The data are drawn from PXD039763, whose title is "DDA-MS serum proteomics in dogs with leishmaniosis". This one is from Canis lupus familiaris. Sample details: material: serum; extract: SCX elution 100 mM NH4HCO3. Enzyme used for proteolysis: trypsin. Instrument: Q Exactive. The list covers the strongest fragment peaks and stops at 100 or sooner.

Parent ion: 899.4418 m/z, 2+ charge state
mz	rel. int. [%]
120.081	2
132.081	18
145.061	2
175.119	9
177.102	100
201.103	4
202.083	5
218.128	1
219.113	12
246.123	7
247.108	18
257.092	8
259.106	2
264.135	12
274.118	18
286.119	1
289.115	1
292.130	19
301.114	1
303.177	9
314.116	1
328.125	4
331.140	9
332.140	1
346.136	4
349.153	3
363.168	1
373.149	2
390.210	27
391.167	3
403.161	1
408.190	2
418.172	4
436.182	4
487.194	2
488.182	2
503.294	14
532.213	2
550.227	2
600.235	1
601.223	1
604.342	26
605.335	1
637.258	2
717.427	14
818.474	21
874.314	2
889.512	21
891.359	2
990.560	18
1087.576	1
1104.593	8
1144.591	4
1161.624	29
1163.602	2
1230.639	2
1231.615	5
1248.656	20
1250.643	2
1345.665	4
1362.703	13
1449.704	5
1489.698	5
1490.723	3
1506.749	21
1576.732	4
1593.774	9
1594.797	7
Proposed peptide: [+57.0215]-FSGSNSGNTATLTISGAR
Reliability: 70%
Lower-ranked matches: -
Neutral mass: 1796.869 Da
Peak identities:
| m/z | ion |
|---|---|
| 120.081 | immonium F |
| 145.061 | int. SG |
| 175.119 | y1 |
| 177.102 | a1 |
| 202.083 | int. SN |
| 259.106 | int. GSN |
| 264.135 | a2 |
| 274.118 | b2-H2O |
| 289.115 | int. SNS |
| 292.130 | b2 |
| 303.177 | y3 |
| 331.140 | b3-H2O |
| 346.136 | int. SGSN |
| 349.153 | b3 |
| 373.149 | int. NSGN |
| 390.210 | y4 |
| 408.190 | a4 |
| 418.172 | b4-H2O |
| 436.182 | b4 |
| 503.294 | y5 |
| 532.213 | b5-H2O |
| 550.227 | b5 |
| 604.342 | y6 |
| 637.258 | b6 |
| 717.427 | y7 |
| 818.474 | y8 |
| 889.512 | y9 |
| 891.359 | b9-H2O |
| 990.560 | y10 |
| 1087.576 | y11-NH3 |
| 1104.593 | y11 |
| 1144.591 | y12-NH3 |
| 1161.624 | y12 |
| 1230.639 | y13-H2O |
| 1248.656 | y13 |
| 1345.665 | y14-NH3 |
| 1362.703 | y14 |
| 1506.749 | y16 |
| 1593.774 | y17 |